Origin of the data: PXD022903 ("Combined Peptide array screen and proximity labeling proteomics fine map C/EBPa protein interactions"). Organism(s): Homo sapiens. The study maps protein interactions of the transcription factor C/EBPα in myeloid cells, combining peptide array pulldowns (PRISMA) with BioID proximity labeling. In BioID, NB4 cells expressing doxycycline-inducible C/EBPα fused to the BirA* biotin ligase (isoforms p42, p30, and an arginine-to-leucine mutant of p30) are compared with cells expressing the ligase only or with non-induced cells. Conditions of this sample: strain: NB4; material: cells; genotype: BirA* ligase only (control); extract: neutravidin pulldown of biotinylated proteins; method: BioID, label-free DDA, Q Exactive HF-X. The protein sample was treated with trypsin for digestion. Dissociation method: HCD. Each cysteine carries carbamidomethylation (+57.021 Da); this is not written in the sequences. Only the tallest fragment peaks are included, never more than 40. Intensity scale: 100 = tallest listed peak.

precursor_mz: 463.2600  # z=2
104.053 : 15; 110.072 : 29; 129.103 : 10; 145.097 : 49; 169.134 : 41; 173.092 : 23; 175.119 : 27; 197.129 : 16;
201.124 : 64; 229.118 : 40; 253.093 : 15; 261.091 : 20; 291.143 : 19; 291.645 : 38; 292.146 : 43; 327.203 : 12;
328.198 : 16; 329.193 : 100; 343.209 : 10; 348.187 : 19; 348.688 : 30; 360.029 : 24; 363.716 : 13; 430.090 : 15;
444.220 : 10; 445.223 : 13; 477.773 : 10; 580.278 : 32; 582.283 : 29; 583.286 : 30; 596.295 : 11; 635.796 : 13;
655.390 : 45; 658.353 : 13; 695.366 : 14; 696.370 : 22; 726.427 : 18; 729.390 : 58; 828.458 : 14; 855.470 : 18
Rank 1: PVAGSELPR - very high
Modifications: none; Chemical formula: C40H68N12O13; Precursor mass error: +2.8 ppm; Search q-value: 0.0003; Taxon: Homo sapiens; Observed mass: 924.505 Da
Peak labels:
ion	m/z
y(1)	175.119
y(6)	658.353
y(7)	729.390
y(8)	828.458
b(2)	197.129
a(2)	169.134